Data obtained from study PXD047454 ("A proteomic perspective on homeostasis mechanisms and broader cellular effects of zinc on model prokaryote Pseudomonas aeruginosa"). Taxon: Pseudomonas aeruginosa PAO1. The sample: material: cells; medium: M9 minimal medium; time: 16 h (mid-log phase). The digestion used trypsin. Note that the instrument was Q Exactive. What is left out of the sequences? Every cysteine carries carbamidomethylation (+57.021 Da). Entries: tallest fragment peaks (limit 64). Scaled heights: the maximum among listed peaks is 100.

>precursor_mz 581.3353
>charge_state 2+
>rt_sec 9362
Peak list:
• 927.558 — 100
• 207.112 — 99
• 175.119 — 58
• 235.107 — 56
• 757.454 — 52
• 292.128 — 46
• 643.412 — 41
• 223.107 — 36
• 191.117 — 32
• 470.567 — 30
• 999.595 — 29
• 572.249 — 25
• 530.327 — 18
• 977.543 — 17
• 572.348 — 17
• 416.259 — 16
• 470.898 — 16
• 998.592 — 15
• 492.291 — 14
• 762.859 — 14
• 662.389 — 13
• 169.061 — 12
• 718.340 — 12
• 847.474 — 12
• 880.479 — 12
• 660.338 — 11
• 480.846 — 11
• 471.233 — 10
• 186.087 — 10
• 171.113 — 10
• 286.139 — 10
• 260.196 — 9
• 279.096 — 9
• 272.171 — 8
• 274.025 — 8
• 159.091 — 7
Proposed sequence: YAGLNLELLR
Estimated probability: 0.99
Other possibilities: none
Modified residues: none | Formula: C53H88N14O15 | Mass error: +0.6 ppm | Bond coverage: 7 of 9 | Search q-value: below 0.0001 | Protein: Probable oxidoreductase (PA3256, Q9HYY4) | Protein positions: 210-219 | Species: Pseudomonas aeruginosa
Fragment assignments:
| m/z | ion |
|---|---|
| 171.113 | int. GL |
| 175.119 | y1 |
| 207.112 | a2 |
| 235.107 | b2 |
| 292.128 | b3 |
| 530.327 | y4 |
| 643.412 | y5 |
| 757.454 | y6 |
| 927.558 | y8 |
| 998.592 | y9 |